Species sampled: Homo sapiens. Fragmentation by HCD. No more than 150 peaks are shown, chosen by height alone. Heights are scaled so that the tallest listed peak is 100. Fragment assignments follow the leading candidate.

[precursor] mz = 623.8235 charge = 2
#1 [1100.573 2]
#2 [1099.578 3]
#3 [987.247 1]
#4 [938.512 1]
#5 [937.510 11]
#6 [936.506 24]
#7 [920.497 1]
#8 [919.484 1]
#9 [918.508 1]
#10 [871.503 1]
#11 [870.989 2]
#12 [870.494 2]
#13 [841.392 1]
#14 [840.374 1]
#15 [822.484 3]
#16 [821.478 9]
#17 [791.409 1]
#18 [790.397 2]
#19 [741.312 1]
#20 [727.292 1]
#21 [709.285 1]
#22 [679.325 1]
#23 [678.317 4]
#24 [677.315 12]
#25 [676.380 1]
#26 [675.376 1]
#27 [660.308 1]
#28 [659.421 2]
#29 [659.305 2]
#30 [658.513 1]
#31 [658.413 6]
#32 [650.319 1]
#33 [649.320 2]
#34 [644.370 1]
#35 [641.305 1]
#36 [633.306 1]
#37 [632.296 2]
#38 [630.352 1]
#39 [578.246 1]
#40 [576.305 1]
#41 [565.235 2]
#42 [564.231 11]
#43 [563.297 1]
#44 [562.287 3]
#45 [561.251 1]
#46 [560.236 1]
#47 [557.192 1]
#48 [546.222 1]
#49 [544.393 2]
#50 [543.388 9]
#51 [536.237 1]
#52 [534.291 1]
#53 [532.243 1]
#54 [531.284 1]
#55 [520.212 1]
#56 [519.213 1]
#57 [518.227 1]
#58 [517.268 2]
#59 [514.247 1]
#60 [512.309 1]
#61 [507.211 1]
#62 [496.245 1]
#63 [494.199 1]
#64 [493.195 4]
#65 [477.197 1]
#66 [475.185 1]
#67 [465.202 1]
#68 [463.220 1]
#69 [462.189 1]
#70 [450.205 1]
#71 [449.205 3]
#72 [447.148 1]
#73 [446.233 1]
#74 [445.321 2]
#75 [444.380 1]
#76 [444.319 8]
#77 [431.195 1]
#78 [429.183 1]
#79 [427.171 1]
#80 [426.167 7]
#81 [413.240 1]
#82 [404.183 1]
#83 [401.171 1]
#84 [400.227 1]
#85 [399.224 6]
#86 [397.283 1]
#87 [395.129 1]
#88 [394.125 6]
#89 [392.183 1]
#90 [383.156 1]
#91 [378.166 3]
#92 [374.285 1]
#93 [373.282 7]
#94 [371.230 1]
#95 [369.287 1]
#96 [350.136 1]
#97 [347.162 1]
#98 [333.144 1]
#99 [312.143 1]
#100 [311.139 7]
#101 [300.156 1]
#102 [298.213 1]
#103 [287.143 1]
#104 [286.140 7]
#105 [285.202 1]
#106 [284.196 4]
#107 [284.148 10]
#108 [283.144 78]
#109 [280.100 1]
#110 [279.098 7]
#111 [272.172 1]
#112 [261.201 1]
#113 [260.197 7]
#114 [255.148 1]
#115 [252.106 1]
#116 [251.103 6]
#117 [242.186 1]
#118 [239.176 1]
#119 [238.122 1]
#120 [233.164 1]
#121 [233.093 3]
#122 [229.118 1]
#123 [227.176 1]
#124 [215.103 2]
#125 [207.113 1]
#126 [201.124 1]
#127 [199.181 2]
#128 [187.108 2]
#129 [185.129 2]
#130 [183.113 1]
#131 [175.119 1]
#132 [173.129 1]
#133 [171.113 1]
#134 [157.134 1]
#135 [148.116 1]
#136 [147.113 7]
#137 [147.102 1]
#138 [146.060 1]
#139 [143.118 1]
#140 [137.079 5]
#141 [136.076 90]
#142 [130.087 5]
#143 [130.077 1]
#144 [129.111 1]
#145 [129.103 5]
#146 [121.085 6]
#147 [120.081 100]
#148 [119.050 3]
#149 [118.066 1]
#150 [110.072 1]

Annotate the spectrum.
120.081 = Imm-F; 121.085 = Imm-F isotope; 129.103 = y1-H2O; 130.087 = y1-NH3; 136.076 = Imm-Y; 137.079 = Imm-Y isotope; 143.118 = int VA-CO; 147.113 = y1; 148.116 = y1 isotope; 157.134 = int AL-CO; 171.113 = int VA; 185.129 = int AL; 187.108 = int DV-CO; 199.181 = int LI-CO; 215.103 = int DV; 227.176 = int LI; 242.186 = y2-H2O; 251.103 = int YD-CO; 252.106 = int YD-CO isotope; 260.197 = y2; 261.201 = y2 isotope; 279.098 = int YD; 280.100 = int YD isotope; 283.144 = a2; 284.148 = a2 isotope; 284.196 = int VAL; 285.202 = int VAL isotope; 286.140 = int DVA; 287.143 = int DVA isotope; 298.213 = int ALI; 311.139 = b2; 312.143 = b2 isotope; 373.282 = y3; 374.285 = y3 isotope; 378.166 = int YDV; 394.125 = int DYD; 395.129 = int DYD isotope; 397.283 = int VALI; 399.224 = int DVAL; 400.227 = int DVAL isotope; 426.167 = b3; 427.171 = b3 isotope; 444.319 = y4; 445.321 = y4 isotope; 449.205 = int YDVA; 450.205 = int YDVA isotope; 493.195 = int DYDV; 494.199 = int DYDV isotope; 543.388 = y5; 544.393 = y5 isotope; 557.192 = int YDYD; 658.413 = y6; 659.421 = y6 isotope; 821.478 = y7; 822.484 = y7 isotope; 919.484 = y8-NH3; 936.506 = y8; 937.510 = y8 isotope; 938.512 = y8 2nd isotope; 1099.578 = y9; 1100.573 = y9 isotope

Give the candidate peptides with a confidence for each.
#1 FYDYDVALIK, probability 99%

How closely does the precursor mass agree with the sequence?
The theoretical value, m/z 623.8213, yields a relative error of +3.5 ppm.

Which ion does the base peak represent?
The peak at m/z 120.081 is the ion Imm-F, which here means the immonium ion of phenylalanine.